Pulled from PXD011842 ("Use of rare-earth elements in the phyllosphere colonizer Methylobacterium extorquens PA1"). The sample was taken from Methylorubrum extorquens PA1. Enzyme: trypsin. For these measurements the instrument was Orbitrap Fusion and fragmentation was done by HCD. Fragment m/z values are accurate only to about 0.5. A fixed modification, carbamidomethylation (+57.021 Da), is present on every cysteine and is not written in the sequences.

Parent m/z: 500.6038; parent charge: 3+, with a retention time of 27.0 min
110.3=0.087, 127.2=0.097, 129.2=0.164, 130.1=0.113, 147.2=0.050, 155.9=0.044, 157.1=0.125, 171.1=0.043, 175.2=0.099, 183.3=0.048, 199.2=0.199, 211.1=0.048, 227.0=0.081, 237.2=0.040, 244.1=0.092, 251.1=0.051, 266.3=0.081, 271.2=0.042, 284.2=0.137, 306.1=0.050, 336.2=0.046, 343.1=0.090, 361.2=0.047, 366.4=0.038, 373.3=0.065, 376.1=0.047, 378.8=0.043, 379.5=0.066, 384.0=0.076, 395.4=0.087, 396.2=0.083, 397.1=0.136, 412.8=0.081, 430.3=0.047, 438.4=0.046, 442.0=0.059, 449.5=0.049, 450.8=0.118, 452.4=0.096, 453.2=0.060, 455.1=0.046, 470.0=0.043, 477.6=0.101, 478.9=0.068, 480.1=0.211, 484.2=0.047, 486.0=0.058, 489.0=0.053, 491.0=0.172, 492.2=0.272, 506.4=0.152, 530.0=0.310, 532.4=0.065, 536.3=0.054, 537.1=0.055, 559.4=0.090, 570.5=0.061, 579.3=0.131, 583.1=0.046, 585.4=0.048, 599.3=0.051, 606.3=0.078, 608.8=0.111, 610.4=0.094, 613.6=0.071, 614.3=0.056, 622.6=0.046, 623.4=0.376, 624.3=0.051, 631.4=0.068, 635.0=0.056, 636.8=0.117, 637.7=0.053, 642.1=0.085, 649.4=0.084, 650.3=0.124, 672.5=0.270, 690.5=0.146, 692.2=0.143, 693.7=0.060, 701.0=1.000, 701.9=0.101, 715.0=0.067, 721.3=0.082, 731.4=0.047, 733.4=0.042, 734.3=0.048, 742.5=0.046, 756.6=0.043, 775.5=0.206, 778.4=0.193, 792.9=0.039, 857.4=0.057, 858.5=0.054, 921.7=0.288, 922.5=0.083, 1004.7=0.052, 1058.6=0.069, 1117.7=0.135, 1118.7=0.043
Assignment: VGGEVHGLQPELHK
Estimated confidence: 0.99
Other candidates: n/a
Modified residues: none; Elemental formula: C66H106N20O20; Precursor error: +0.2 ppm; Intensity explained: 38%; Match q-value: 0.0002
Identified fragments:
701.0: y13++
623.4: y5+
530.0: y9++
921.7: y8+
672.5: y12++
199.2: y3++
129.2: a2+ or y1-H2O+
284.2: y2+
579.3: b6+ or y10++
157.1: b2+
608.8: b12++
452.4: y8-H2O++ or b13+++
343.1: b4+
110.3: imm(H)
922.5: y8+ 13C
266.3: y2-H2O+
606.3: y5-NH3+
1058.6: y9+
624.3: y5+ 13C
147.2: y1+
733.4: y6-H2O+